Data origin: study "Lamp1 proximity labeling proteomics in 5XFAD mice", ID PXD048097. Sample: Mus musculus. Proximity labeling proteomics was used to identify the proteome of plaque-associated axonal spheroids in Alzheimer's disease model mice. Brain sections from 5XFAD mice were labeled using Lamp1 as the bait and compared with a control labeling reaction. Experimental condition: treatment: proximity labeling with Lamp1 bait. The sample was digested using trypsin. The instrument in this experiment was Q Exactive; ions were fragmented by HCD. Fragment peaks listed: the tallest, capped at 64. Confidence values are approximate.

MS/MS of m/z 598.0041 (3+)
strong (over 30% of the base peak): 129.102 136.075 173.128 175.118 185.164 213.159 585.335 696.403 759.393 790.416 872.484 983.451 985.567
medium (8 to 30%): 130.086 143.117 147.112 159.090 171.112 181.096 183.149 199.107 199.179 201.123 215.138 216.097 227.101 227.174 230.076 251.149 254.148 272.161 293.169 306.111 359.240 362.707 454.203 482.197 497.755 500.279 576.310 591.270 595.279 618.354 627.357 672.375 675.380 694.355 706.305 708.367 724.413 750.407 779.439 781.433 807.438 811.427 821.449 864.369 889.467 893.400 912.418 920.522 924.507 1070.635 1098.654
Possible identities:
1. LVSQEHLLLSSPEALR [firm]
Modified residues: none
Elemental formula: C79H134N22O25
Cleavages seen: 10 of 15
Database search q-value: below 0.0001
Protein: Protein shisa-7 (Shisa7, Q8C3Q5)
Organism: Mus musculus
Observed mass: 1790.990 Da
Stretches of unproven order: L1-V2, S3-E5, P12-E13, A14-L15
Ion assignments:
m/z 175.118: y1
m/z 185.164: a2
m/z 213.159: b2
m/z 293.169: y5(2+)
m/z 359.240: y3
m/z 482.197: internal SQEH
m/z 585.335: y5
m/z 618.354: y11(2+)
m/z 672.375: y6
m/z 694.355: b6
m/z 708.367: b13-18(2+)
m/z 759.393: y7
m/z 779.439: a7
m/z 781.433: y14-18(2+)
m/z 790.416: y14(2+)
m/z 807.438: b7
m/z 872.484: y8
m/z 920.522: b8
m/z 985.567: y9
m/z 1098.654: y10